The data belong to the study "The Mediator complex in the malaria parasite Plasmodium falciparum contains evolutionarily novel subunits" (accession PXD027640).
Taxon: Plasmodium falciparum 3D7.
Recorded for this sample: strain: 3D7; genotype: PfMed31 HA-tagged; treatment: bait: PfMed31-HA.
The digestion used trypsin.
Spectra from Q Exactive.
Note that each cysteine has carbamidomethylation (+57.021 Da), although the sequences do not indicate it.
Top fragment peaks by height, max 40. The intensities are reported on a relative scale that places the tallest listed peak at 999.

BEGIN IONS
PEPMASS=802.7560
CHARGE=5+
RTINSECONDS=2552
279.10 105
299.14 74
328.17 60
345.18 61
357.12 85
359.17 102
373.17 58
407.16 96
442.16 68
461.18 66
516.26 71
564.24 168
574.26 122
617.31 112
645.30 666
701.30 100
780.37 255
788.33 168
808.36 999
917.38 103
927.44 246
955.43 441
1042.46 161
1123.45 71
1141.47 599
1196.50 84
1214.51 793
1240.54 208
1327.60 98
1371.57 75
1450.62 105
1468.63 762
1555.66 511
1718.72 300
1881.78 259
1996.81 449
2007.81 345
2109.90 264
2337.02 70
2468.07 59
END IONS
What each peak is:
  564.24 y4
  701.30 y5
  788.33 y6
  917.38 y7
  1141.47 y9
  1240.54 y10
  1371.57 y11
  1468.63 y12
  1555.66 y13
  1718.72 y14
  1881.78 y15
  1996.81 y16
  2109.90 y17
  2337.02 y19
  2468.07 y20
  516.26 b4
  645.30 b5
  808.36 b6
  955.43 b7
  1042.46 b8
  1214.51 b10
  1327.60 b11
  1123.45 y9-H2O
  1450.62 y12-H2O
  1196.50 b10-H2O
  617.31 a5
  780.37 a6
  927.44 a7
  279.10 int. DY
  328.17 int. PMV
  359.17 int. MNL
  373.17 int. SGDI
  407.16 int. FSGD
  442.16 int. DYY
  461.18 int. SQMN
Best candidate: IRDMEYFSGDISQMNLLDYYSPMVHSESHCQEK (0.99)
Chemical formula: C172H257N45O58S4 | Theoretical neutral mass: 4008.7427 Da | Explained intensity: 93% | Bonds covered: 22 of 32 | Species: Plasmodium falciparum | Measured neutral mass: 4008.744 Da